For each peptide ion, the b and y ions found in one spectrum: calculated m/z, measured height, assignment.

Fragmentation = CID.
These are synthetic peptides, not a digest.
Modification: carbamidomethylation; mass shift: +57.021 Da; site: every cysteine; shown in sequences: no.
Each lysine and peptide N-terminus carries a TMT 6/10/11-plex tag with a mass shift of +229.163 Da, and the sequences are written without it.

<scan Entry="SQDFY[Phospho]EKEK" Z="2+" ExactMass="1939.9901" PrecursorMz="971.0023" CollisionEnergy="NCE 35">
<mass_to_charge>317.202 376.276 445.261 505.318 560.288 617.828 691.362 707.356 718.847 748.876 783.368 812.905 862.576 950.386 991.619 1079.428 1234.648 1381.717 1436.686 1496.744 1565.729</mass_to_charge>
<RelativeIntensity>6 23 18 7 100 2 26 9 6 10 20 18 41 10 9 28 4 65 6 9 21</RelativeIntensity>
<label>"b1+" "y1+" "b2+" "y2+" "b3+" "y5++" "y6++" "b4+" "b7++" "y7++" "b8++" "y8++" "y3+" "b5+" "y4+" "b6+" "y5+" "y6+" "b7+" "y7+" "b8+"</label>
</scan>

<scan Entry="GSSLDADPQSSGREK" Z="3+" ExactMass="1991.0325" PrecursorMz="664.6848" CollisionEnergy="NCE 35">
<mass_to_charge>376.276 559.312 574.340 652.344 689.367 760.404 808.889 875.431</mass_to_charge>
<RelativeIntensity>1 100 1 9 8 1 1 51</RelativeIntensity>
<label>"y1+" "y8++" "b4+" "y10++" "b5+" "b6+" "b14++" "b7+"</label>
</scan>

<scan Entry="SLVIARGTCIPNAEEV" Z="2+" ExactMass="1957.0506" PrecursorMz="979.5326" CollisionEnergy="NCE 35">
<mass_to_charge>317.202 430.286 447.209 514.327 529.355 594.342 623.298 642.439 650.884 658.304 658.817 699.410 713.476 715.359 756.432 764.893 771.388 791.951 821.435 856.472 869.577 920.993 926.598 931.419 1027.646 1187.677 1245.589 1300.761 1316.626 1429.710 1511.857 1528.779 1582.894 1641.863 1711.936</mass_to_charge>
<RelativeIntensity>3 8 1 2 11 11 2 13 14 30 13 9 5 2 26 4 5 17 2 76 8 100 6 17 4 6 3 55 6 9 1 4 2 2 1</RelativeIntensity>
<label>"b1+" "b2+" "y4+" "b8++" "b3+" "b9++" "y11++" "b4+" "b10++" "y6+" "y12++" "b11++" "b5+" "y13++" "b12++" "y14++" "y7+" "b13++" "y15++" "b14++" "b6+" "b15++" "b7+" "y8+" "b8+" "b9+" "y11+" "b10+" "y12+" "y13+" "b12+" "y14+" "b13+" "y15+" "b14+"</label>
</scan>

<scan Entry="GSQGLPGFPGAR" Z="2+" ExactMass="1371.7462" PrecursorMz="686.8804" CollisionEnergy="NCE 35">
<mass_to_charge>246.156 287.192 374.224 400.230 502.282 543.788 547.299 559.304 604.320 672.388 701.373 769.441 814.457 826.462 871.478 973.530 999.537 1086.569 1127.605 1198.642</mass_to_charge>
<RelativeIntensity>2 6 6 25 15 2 4 34 6 100 86 2 7 15 24 48 9 9 3 13</RelativeIntensity>
<label>"y2+" "b1+" "b2+" "y4+" "b3+" "y11++" "y5+" "b4+" "y6+" "b5+" "y7+" "b6+" "y8+" "b7+" "y9+" "b8+" "y10+" "y11+" "b10+" "b11+"</label>
</scan>

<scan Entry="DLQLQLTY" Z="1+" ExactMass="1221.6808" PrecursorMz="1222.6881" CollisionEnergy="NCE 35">
<mass_to_charge>345.197 458.281 586.340 699.424 765.414 827.482 878.498 940.567 1041.614</mass_to_charge>
<RelativeIntensity>4 9 44 39 2 100 4 90 77</RelativeIntensity>
<label>"b1+" "b2+" "b3+" "b4+" "y6+" "b5+" "y7+" "b6+" "b7+"</label>
</scan>

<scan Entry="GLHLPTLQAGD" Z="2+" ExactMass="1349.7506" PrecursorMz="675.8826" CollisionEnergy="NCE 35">
<mass_to_charge>374.239 390.162 400.276 424.763 476.248 481.305 503.246 532.790 537.335 545.335 580.853 604.294 609.364 650.419 701.346 747.471 814.430 848.519 951.489 961.603 1089.662</mass_to_charge>
<RelativeIntensity>2 5 3 7 1 11 3 2 23 100 44 3 40 71 35 2 9 6 2 16 1</RelativeIntensity>
<label>"b5++" "y4+" "b2+" "b6++" "y9++" "b7++" "y5+" "y10++" "b3+" "b8++" "b9++" "y6+" "b10++" "b4+" "y7+" "b5+" "y8+" "b6+" "y9+" "b7+" "b8+"</label>
</scan>

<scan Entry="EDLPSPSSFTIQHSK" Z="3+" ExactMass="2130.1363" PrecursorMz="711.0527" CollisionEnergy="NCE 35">
<mass_to_charge>300.687 359.213 364.716 376.276 421.258 463.308 471.782 474.240 545.316 587.324 588.832 600.367 632.348 680.875 684.377 724.391 728.425 771.409 772.917 829.459 834.925 841.509 868.461 878.441 886.973 942.557 955.493 1042.525 1089.625 1176.657 1189.594 1263.689 1290.641 1360.742 1403.726 1531.784</mass_to_charge>
<RelativeIntensity>17 6 3 50 7 97 7 50 6 48 19 100 2 35 20 6 39 70 45 49 25 20 2 21 6 19 21 12 2 1 12 6 11 1 8 12</RelativeIntensity>
<label>"y3++" "b1+" "y4++" "y1+" "y5++" "y2+" "y6++" "b2+" "y7++" "b3+" "y8++" "y3+" "y9++" "y10++" "b4+" "y11++" "y4+" "b5+" "y12++" "y13++" "b13++" "y5+" "b6+" "b14++" "y14++" "y6+" "b7+" "b8+" "y7+" "y8+" "b9+" "y9+" "b10+" "y10+" "b11+" "b12+"</label>
</scan>

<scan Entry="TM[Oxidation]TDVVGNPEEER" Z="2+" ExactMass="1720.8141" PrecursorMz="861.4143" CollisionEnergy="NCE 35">
<mass_to_charge>304.162 659.299 694.328 830.364 892.465 929.432 1028.501 1063.529 1418.667</mass_to_charge>
<RelativeIntensity>1 2 3 100 1 1 5 2 1</RelativeIntensity>
<label>"y2+" "y5+" "b4+" "y7+" "b6+" "y8+" "y9+" "b8+" "b11+"</label>
</scan>